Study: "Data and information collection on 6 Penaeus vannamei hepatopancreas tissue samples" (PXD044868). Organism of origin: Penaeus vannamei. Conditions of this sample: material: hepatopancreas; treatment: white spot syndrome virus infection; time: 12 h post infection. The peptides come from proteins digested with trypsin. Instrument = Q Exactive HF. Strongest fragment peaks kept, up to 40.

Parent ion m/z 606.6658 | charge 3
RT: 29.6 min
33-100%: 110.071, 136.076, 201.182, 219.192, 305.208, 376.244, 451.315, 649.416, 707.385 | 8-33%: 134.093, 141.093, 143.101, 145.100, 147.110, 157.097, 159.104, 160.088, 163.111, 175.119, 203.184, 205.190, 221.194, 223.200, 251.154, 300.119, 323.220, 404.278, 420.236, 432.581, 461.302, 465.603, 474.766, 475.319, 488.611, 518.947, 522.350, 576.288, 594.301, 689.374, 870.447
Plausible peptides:
  [+304.2054]-DSSLYPSDPK[+304.2054]T [99%]
Modifications: an iTRAQ 8-plex tag on the N-terminus and an iTRAQ 8-plex tag on K10 | Chemical formula: C66[13C]14H128N18[15N]2O27 | Monoisotopic mass: 1816.9668 Da | Intensity explained: 29% | Bonds covered: 5 of 10 | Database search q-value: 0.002 | Residues the ladder does not order: P6-D8, P9-T11
Explained peaks: 136.076 -> imm Y, 300.119 -> internal-PSD, 420.236 -> b1, 474.766 -> y6^2+, 576.288 -> b3-18, 594.301 -> b3, 649.416 -> y3, 689.374 -> b4-18, 707.385 -> b4, 870.447 -> b5